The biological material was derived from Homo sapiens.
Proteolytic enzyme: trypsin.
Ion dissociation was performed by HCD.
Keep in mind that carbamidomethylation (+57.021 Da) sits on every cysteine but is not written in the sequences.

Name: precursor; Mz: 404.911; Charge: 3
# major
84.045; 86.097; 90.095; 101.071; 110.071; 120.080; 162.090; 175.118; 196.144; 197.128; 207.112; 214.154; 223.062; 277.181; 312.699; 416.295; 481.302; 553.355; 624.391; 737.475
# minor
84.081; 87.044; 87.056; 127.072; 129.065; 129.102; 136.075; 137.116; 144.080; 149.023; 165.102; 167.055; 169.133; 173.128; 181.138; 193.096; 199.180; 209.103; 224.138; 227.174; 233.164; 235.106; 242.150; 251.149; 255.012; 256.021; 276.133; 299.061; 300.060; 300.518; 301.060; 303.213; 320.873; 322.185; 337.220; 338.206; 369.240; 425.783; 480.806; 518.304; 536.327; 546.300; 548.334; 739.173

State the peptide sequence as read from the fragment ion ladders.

The precursor at m/z 404.911, charge 3+, has a neutral mass of 1211.711 Da.

y ions in order from the C-terminus, measured from water plus a proton (19.018):
y1 175.118: +156.100 = R
y2 303.213: +128.095 = K
y3 416.295: +113.082 = L/I
y4 553.355: +137.060 = H
y5 624.391: +71.036 = A
y6 737.475: +113.084 = L/I
Subtracting the last y ion from MH+: 475.24 = a gap, not read here

Putting the steps together: [475.24 Da]LAHLKR. This is not a full sequence. L = Leu or Ile.

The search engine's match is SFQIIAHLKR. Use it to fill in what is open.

SFQI weighs 475.243, for the gap of 475.24.
Its calculated mass is 1211.714 Da, and the precursor gives 1211.711.

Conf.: 99%
Assignments:
  84.045 Q-NH3 immonium
  84.081 K-NH3 immonium
  86.097 L/I immonium
  101.071 Q immonium
  110.071 H immonium
  120.080 F immonium
  175.118 y1
  199.180 int(II-CO)
  207.112 a2
  209.103 int(AH)
  214.154 int(QI-CO)
  227.174 int(II)
  235.106 b2
  242.150 int(QI)
  251.149 int(HL)
  276.133 int(FQ)
  277.181 y4^2
  303.213 y2
  312.699 y5^2
  322.185 int(IAH)
  369.240 y6^2
  416.295 y3
  425.783 y7^2
  481.302 y8-NH3^2
  536.327 y4-NH3
  553.355 y4
  624.391 y5
  737.475 y6